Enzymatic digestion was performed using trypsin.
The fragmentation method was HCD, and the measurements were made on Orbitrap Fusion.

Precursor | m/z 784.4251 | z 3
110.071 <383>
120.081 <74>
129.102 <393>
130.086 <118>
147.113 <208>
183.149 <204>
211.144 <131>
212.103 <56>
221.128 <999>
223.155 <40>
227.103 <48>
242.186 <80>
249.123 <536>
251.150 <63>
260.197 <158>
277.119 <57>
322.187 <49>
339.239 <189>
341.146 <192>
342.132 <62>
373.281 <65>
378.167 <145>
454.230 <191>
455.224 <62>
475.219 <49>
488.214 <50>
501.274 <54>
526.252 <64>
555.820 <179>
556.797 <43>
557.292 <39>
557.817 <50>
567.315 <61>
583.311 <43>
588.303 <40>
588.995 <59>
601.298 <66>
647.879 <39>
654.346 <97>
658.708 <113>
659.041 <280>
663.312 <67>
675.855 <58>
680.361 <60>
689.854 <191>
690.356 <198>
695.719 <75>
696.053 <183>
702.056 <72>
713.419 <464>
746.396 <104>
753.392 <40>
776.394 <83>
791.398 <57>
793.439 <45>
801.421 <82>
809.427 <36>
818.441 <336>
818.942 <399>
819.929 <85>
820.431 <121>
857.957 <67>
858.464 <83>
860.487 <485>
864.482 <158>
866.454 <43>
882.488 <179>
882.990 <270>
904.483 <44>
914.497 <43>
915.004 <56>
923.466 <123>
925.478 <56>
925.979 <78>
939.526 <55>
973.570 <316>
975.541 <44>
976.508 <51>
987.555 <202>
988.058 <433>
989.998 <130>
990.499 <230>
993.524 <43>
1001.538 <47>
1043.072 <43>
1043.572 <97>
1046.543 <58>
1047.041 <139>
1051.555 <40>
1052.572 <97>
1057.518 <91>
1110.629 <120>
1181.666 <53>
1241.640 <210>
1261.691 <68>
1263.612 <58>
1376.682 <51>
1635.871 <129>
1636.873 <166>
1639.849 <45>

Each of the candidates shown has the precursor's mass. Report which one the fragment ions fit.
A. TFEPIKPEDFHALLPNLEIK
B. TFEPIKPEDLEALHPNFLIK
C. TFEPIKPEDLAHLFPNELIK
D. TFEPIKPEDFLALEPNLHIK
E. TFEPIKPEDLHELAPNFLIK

C.

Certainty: 99%
Explained peaks:
- a2, 221.128
- b2, 249.123
- y7, 860.487
- y6, 713.419
- y17^2+i, 988.058
- y14^2+i, 818.942
- y1-H2O, 129.102
- imm(H), 110.071
- y14^2, 818.441
- y8, 973.570
- y15^2+i, 882.990
- b17^2+i, 990.499
- b11, 1241.640
- y1, 147.113
- int(PI-CO), 183.149
- y17^2, 987.555
- b12^2+i, 690.356
- int(PNE), 341.146
- int(PNEL), 454.230
- b12^2, 689.854
- int(PIK), 339.239
- y9^2, 555.820
- y15^2, 882.488
- y14+i, 1636.873
- y2, 260.197
- b3, 378.167
- b18^2+i, 1047.041
- int(PI), 211.144
- b17^2, 989.998
- y14, 1635.871
- b14^2+i, 820.431
- y9, 1110.629
- y1-NH3, 130.086
- y17^3, 658.708
- b13^2, 746.396
- y18-NH3^2, 1043.572
- b9, 1057.518
- b14^2, 819.929
- y2-H2O, 242.186
- b16^2+i, 925.979
- imm(F), 120.081
- int(PEDLAH), 663.312
- y3, 373.281
- int(PEDLA), 526.252
- int(HL), 251.150
- int(PED), 342.132
- int(PNELI), 567.315
- int(PIKPED), 680.361
- b18^2, 1046.543
- int(FE), 277.119
- b16^2, 925.478
- int(PN), 212.103
- y10, 1181.666
- int(FPNE), 488.214
- int(LAH), 322.187
- b4, 475.219
- int(EP), 227.103
- y18-H2O^2, 1043.072
- b5, 588.303
- int(HL-CO), 223.155
- y11^2, 647.879
- y14-H2O^2, 809.427